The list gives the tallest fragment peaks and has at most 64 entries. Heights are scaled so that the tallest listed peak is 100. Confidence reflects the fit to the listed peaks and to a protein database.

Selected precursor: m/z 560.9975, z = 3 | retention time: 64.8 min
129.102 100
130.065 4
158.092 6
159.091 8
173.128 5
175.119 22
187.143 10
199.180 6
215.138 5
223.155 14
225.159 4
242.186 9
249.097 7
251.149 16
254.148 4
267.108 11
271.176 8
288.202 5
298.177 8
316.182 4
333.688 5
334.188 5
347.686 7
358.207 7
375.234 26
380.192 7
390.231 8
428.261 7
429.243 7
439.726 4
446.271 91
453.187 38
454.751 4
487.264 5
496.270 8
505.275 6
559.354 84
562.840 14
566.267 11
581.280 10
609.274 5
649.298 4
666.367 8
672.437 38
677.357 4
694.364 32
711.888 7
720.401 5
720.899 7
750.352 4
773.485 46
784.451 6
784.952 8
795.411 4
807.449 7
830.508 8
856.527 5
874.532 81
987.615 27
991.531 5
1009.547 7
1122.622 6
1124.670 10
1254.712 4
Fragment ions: y1 +R (175.119), y2 +L (288.202), y3 +S (375.234), y4 +A (446.271), y5 +I (559.354), y6 +L (672.437), y7 +T (773.485), y8 +T (874.532), y9 +I (987.615), y10 +H (1124.670), y10++ (562.840), y12++ +WE (720.401), y13++ +K (784.451), b2 +LK (242.186), b3 +W (428.261), b5 +EH (694.364), b5++ (347.686), b6 +I (807.449), b7++ +T (454.751), b8 +T (1009.547), b8++ (505.275), b9 +L (1122.622), y1-NH3 (158.092), y2-NH3 (271.176), y3-NH3 (358.207), y4-NH3 (429.243), y8-H2O (856.527), y12-NH3++ (711.888), b2-NH3 (225.159), b8-H2O (991.531), b8-H2O++ (496.270), a5 (666.367), IT-CO internal (187.143), IT internal (215.138), HI-CO internal (223.155), EH-H2O internal (249.097), HI internal (251.149), EH internal (267.108), EHI internal (380.192), WEH internal (453.187), WEHI internal (566.267), KWEH internal (581.280), imm W (159.091), y12++ 13C (720.899), y13++ 13C (784.952)
ID: LKWEHITTLIASLR (confidence 99%)
Modifications: none | Molecular formula: C78H129N21O20 | Precursor error: -1.0 ppm | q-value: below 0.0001 | Protein: mitogen-activated protein kinase kinase kinase (MAP3K5, A0A8C0M897) | Position in protein: 1074-1087 | Protein's organism: Canis lupus

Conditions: Species sampled: Canis lupus familiaris. Proteins were proteolysed with trypsin. Tandem mass spectra were obtained on Q Exactive.